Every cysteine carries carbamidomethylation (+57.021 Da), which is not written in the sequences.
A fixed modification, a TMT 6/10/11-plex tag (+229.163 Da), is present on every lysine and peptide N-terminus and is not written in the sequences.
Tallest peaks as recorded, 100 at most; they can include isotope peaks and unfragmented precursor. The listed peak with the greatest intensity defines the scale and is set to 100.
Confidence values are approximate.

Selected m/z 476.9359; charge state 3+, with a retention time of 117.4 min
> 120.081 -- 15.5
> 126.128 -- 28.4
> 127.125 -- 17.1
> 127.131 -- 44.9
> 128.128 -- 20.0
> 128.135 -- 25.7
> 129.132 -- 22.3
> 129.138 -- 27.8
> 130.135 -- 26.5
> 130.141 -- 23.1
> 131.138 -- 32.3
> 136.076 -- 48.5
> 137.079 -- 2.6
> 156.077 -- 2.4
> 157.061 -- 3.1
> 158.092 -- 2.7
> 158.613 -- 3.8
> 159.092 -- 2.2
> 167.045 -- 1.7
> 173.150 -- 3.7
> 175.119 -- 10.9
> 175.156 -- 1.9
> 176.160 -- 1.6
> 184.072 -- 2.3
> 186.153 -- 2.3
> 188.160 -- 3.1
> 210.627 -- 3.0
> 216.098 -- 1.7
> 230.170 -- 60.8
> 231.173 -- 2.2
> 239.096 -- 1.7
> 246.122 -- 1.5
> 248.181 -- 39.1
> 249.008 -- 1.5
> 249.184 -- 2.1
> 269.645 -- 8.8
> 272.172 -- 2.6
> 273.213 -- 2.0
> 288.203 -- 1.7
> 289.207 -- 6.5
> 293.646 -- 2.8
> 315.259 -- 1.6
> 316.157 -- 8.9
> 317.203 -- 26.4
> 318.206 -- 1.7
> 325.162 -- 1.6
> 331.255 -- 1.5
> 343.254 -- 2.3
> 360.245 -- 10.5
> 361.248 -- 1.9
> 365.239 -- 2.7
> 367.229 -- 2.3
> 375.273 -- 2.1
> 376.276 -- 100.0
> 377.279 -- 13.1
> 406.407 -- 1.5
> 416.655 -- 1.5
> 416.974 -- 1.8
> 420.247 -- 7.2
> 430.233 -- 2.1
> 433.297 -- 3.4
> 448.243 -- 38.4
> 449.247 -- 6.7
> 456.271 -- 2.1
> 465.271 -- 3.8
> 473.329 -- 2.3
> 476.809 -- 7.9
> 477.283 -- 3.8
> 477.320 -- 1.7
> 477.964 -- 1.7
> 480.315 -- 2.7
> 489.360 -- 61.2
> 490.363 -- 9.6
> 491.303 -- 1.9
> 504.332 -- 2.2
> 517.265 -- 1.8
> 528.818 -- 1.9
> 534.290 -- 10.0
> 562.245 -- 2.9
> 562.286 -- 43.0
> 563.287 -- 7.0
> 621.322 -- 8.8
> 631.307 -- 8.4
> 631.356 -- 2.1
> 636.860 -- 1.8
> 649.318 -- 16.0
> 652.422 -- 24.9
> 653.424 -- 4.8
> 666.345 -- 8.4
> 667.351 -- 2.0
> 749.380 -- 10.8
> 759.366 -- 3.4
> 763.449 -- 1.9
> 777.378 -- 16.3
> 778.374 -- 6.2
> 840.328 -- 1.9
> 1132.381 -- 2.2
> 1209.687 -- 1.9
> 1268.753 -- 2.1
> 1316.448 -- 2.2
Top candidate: SMNSQYLK (99%)
PTMs: only the fixed ones
Calculated monoisotopic mass: 1427.7848 Da
Mass error: +0.7 ppm
Bond coverage: 7 of 7
Protein match: Lysosomal protective protein (CTSA, P10619)
Residues the ladder does not order: none
Peak labels: 376.276 (y1 +K) | 489.360 (y2 +L) | 652.422 (y3 +Y) | 317.203 (b1 +S) | 448.243 (b2 +M) | 562.286 (b3 +N) | 649.318 (b4 +S) | 777.378 (b5 +Q) | 763.449 (y4-NH3) | 430.233 (b2-H2O) | 631.307 (b4-H2O) | 759.366 (b5-H2O) | 289.207 (a1) | 420.247 (a2) | 534.290 (a3) | 621.322 (a4) | 749.380 (a5) | 216.098 (SQ internal) | 136.076 (imm. Y) | 230.170 (whole tag) | 126.128 (reporter) | 127.125 (reporter) | 127.131 (reporter) | 128.128 (reporter) | 128.135 (reporter) | 129.132 (reporter) | 129.138 (reporter) | 130.135 (reporter) | 130.141 (reporter) | 131.138 (reporter) | 137.079 (imm. Y 13C) | 231.173 (whole tag 13C) | 318.206 (b1 13C) | 377.279 (y1 13C) | 449.247 (b2 13C) | 490.363 (y2 13C) | 563.287 (b3 13C) | 653.424 (y3 13C)

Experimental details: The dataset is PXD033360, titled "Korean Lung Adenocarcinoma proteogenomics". Taxonomy: Homo sapiens. Recorded for this sample: material: lung tissue; clinical group: never-smoker lung adenocarcinoma without EGFR or ALK alteration; extract: tryptic peptides, high-pH reversed-phase fraction, global proteome; fraction: 9. Protein digestion was performed with trypsin. MS2 spectra: HCD, acquired on Q Exactive.